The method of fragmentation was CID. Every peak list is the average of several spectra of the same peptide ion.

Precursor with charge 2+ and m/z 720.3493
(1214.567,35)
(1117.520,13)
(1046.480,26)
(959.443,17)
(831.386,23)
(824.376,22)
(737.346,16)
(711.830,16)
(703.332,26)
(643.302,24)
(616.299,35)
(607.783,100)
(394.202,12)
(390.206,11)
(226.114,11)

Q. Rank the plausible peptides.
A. PGAPASQQSPEGWK (confidence 99%)

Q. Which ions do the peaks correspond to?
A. [(607.78, "y11 2+"), (616.30, "y5"), (1214.57, "y11"), (703.33, "y6"), (1046.48, "y9"), (643.30, "y12 2+"), (831.39, "y7"), (824.38, "b9"), (959.44, "y8"), (711.83, "parent-NH3 2+"), (737.35, "b8"), (1117.52, "y10"), (394.20, "b5"), (226.11, "b3"), (390.21, "y3")]

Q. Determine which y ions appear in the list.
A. y3, y5, y6, y7, y8, y9, y10, y11 and y12.